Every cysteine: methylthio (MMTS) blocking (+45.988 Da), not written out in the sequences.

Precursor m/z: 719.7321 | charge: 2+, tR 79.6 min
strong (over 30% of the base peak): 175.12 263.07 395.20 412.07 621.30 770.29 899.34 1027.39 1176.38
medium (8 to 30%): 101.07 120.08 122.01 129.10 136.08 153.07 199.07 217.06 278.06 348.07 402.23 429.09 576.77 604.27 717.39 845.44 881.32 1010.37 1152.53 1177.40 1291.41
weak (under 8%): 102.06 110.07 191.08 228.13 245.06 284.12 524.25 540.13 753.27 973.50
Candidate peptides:
#1 M[Oxidation]DCQECPEGYR (confidence 0.99)
Molecular formula: C54H83N15O21S5
Error: +0.3 ppm
Intensity explained: 80%
Bond coverage: 9 of 10
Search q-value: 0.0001
From protein: Filamin-A (FLNA, P21333)
Taxon: Homo sapiens
Observed mass: 1437.450 Da
Stretches of unproven order: G9-Y10
Annotated peaks:
Imm-Q 101.07
Imm-E 102.06
Imm-Y 136.08
y_1 175.12
b_2-CH4SO 199.07
b_2-H2O 245.06
b_2 263.07
int. CQ 278.06
int. PEG 284.12
b_3-CH4SO 348.07
y_3 395.20
b_3 412.07
y_4 524.25
b_4 540.13
y_5-NH3 604.27
y_5 621.30
y_6-NH3 753.27
y_6 770.29
y_7-H2O 881.32
y_7 899.34
y_8-NH3 1010.37
y_8 1027.39
y_9 1176.38
y_10 1291.41

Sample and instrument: The material is from Homo sapiens. Proteins were proteolysed with trypsin. Fragment spectra were generated by HCD and measured on Q Exactive.